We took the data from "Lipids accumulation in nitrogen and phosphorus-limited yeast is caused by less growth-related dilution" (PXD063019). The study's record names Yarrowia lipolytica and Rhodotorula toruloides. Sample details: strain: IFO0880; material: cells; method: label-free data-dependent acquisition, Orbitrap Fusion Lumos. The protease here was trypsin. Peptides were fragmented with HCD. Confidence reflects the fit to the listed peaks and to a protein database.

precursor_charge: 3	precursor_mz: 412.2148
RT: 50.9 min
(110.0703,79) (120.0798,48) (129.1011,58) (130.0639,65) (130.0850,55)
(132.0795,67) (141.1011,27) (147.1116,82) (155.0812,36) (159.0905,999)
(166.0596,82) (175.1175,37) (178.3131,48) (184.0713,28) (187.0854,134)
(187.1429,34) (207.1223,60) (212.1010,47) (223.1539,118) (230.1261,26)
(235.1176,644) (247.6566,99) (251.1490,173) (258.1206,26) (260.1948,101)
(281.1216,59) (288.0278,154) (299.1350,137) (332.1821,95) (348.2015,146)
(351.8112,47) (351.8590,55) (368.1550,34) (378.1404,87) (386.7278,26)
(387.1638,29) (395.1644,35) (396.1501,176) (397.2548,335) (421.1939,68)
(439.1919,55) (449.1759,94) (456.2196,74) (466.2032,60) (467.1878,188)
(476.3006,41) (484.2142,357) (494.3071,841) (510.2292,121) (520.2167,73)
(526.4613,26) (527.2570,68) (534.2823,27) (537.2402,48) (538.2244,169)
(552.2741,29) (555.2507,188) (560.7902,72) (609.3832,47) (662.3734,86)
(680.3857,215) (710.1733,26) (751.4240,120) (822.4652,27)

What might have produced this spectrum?
PGGSNAAWPHIK (very high)

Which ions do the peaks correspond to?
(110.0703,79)[imm. H] (120.0798,48)[none] (129.1011,58)[y1-H2O] (130.0639,65)[none] (130.0850,55)[y1-NH3]
(132.0795,67)[none] (141.1011,27)[none] (147.1116,82)[y1] (155.0812,36)[b2] (159.0905,999)[imm. W]
(166.0596,82)[none] (175.1175,37)[none] (178.3131,48)[none] (184.0713,28)[none] (187.0854,134)[none]
(187.1429,34)[none] (207.1223,60)[int. PH-CO] (212.1010,47)[b3] (223.1539,118)[int. HI-CO] (230.1261,26)[int. AW-CO]
(235.1176,644)[int. PH] (247.6566,99)[y4^2] (251.1490,173)[int. HI] (258.1206,26)[int. AW] (260.1948,101)[y2]
(281.1216,59)[b4-H2O] (288.0278,154)[none] (299.1350,137)[b4] (332.1821,95)[y5-NH3^2] (348.2015,146)[int. PHI]
(351.8112,47)[none] (351.8590,55)[none] (368.1550,34)[none] (378.1404,87)[none] (386.7278,26)[none]
(387.1638,29)[none] (395.1644,35)[b5-H2O] (396.1501,176)[b5-NH3] (397.2548,335)[y3] (421.1939,68)[int. WPH]
(439.1919,55)[none] (449.1759,94)[none] (456.2196,74)[a6] (466.2032,60)[b6-H2O] (467.1878,188)[b6-NH3]
(476.3006,41)[none] (484.2142,357)[b6] (494.3071,841)[y4] (510.2292,121)[none] (520.2167,73)[none]
(526.4613,26)[none] (527.2570,68)[a7] (534.2823,27)[int. WPHI] (537.2402,48)[b7-H2O] (538.2244,169)[b7-NH3]
(552.2741,29)[none] (555.2507,188)[b7] (560.7902,72)[none] (609.3832,47)[none] (662.3734,86)[none]
(680.3857,215)[y5] (710.1733,26)[none] (751.4240,120)[y6] (822.4652,27)[y7]